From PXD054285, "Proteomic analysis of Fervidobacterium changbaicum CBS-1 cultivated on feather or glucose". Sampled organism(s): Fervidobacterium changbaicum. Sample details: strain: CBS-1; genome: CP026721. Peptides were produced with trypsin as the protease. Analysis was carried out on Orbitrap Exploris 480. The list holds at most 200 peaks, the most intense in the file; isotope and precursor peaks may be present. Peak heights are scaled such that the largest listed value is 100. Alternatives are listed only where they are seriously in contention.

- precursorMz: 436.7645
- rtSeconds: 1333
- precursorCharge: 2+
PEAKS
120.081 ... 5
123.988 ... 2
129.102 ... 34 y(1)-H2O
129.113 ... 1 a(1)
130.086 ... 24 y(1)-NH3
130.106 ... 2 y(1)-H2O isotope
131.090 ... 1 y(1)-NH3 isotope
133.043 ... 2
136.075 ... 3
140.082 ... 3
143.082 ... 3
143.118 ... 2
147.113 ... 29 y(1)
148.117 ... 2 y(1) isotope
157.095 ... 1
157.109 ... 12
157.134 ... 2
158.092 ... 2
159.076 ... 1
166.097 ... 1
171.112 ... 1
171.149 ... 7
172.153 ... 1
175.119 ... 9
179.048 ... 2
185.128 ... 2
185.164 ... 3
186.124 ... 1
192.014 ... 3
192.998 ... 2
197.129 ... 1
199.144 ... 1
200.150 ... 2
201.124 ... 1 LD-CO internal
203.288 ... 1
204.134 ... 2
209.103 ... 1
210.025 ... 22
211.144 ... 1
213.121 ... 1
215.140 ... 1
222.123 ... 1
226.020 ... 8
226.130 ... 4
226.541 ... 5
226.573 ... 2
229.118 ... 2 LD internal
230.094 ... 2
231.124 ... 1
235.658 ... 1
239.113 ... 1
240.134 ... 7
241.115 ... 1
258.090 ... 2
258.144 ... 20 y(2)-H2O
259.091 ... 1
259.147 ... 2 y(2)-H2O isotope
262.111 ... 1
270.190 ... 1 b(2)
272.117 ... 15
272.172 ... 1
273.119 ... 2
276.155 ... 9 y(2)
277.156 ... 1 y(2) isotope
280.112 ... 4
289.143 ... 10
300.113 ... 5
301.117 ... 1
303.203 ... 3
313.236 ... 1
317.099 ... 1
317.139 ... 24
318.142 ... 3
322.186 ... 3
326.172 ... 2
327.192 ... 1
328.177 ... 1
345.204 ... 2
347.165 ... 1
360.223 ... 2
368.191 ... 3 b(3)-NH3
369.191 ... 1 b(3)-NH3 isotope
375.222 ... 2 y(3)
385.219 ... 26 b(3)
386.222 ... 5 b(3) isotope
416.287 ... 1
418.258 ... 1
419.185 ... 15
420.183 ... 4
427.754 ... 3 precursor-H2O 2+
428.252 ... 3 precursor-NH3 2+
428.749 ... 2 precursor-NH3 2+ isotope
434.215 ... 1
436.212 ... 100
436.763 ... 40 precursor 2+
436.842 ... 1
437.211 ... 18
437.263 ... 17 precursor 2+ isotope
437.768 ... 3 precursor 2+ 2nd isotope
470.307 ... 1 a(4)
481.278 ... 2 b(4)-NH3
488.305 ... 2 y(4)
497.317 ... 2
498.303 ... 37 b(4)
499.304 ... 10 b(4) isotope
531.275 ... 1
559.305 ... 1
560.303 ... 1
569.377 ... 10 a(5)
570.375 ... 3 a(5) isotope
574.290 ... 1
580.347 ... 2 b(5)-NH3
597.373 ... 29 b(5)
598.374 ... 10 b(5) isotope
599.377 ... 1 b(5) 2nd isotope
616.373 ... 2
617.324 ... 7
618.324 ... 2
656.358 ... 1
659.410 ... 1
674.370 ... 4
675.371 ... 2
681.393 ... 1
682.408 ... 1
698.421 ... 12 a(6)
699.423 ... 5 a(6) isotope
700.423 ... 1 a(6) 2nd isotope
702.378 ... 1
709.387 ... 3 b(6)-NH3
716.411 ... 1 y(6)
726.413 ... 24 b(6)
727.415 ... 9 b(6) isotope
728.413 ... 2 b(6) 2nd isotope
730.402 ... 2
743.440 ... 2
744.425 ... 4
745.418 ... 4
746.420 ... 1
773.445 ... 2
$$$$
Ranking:
  RLDIVEK (confidence 95%)
Elemental formula: C38H69N11O12
Monoisotopic mass: 871.5127 Da
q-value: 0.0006
Measured neutral mass: 871.514 Da
Residues whose order the peaks leave open: none